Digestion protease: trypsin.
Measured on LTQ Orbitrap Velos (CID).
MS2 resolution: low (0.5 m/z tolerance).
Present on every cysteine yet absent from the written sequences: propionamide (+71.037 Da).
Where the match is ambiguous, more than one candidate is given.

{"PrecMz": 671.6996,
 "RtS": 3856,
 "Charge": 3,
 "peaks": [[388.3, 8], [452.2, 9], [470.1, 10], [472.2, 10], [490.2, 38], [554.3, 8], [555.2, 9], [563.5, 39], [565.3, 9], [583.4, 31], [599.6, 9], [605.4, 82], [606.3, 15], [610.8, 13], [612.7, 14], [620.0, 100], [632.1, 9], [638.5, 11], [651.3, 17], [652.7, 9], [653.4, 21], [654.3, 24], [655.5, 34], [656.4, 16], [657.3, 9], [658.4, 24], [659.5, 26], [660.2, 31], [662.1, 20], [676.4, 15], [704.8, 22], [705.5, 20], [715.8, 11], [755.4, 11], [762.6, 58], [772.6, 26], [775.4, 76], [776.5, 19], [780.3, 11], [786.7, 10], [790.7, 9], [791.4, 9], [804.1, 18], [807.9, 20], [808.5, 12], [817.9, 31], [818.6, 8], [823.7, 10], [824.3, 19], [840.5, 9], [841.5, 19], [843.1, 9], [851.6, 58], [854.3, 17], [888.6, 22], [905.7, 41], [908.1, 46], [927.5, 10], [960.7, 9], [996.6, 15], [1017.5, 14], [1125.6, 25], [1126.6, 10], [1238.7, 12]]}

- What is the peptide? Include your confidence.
  TPLSAIKEGVEIVADGTQGK (confidence 0.99)

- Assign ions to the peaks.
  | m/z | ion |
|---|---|
| 490.2 | y5 |
| 605.4 | y6 |
| 676.4 | y7 |
| 775.4 | y8 |
| 388.3 | y8^2 |
| 888.6 | y9 |
| 1017.5 | y10 |
| 715.8 | y14^2 |
| 772.6 | y15^2 |
| 807.9 | y16^2 |
| 851.6 | y17^2 |
| 908.1 | y18^2 |
| 583.4 | b6 |
| 840.5 | b8 |
| 996.6 | b10 |
| 1125.6 | b11 |
| 563.5 | b11^2 |
| 1238.7 | b12 |
| 620.0 | b12^2 |
| 704.8 | b14^2 |
| 762.6 | b15^2 |
| 841.5 | b17^2 |
| 905.7 | b18^2 |
| 472.2 | y5-H2O |
| 452.2 | b5-H2O |
| 554.3 | b11-H2O^2 |
| 606.3 | y6 M+1 |
| 776.5 | y8 M+1 |
| 1126.6 | b11 M+1 |

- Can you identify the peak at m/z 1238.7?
  It is b12 at m/z 1238.7: the first 12 residues (TPLSAIKEGVEI), charge 1+.

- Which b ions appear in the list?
  b6, b8, b10, b11, b12, b14, b15, b17 and b18.

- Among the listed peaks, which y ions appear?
  y5, y6, y7, y8, y9, y10, y14, y15, y16, y17 and y18.

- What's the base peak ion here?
  m/z 620.0 corresponds to b12^2, i.e. the first 12 residues (TPLSAIKEGVEI), charge 2+.